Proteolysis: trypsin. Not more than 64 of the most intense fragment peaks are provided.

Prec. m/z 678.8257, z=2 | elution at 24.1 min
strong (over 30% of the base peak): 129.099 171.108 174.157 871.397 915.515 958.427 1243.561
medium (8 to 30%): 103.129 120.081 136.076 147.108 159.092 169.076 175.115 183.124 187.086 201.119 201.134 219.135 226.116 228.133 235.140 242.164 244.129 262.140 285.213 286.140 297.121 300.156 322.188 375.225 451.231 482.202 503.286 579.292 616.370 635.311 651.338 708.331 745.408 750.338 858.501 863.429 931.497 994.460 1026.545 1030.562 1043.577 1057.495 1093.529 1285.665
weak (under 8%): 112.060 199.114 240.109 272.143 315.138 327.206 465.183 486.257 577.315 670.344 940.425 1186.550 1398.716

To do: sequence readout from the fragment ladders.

The 2+ precursor ion, m/z 678.8257, has neutral mass 1355.637 Da.

y fragments, read from the C-terminus, starting with one water and one proton (19.018):
y 579.292: +560.274 = a gap that this step does not resolve
y 708.331: +129.039 = E
y 871.397: +163.066 = Y
y 958.427: +87.030 = S
y 1057.495: +99.068 = V
y 1186.550: +129.055 = E
y 1243.561: +57.011 = G
Subtracting the last y ion from MH+: 113.08 = L/I

b ladder from the N-terminus, baseline proton = 1.007:
b 300.156: +299.149 = a gap that could be L/I + W
b 486.257: +186.101 = a gap that could be S + V

Together the steps give LGEVSYE[gap 560.274], with each open stretch written as its mass. L is written for L/I.

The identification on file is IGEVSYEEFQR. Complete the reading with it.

EFQR accounts for the 560.274 gap (calc. 560.271).
Whole peptide: calculated 1355.636 Da, measured 1355.637.

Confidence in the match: 99%
Marked peaks: y4 at 579.292, y5 at 708.331, y6 at 871.397, y7 at 958.427, y8 at 1057.495, y9 at 1186.550, y10 at 1243.561, b3 at 300.156, b5 at 486.257, y7-H2O at 940.425, int GEV at 286.140, imm(F) at 120.081, imm(Y) at 136.076
Probably co-isolated: EGQQGLELQIDK/2 at m/z 679.35, with y2 at 262.140, y3 at 375.225, y4 at 503.286, y5 at 616.370, y6 at 745.408, y8 at 915.515, y9 at 1043.577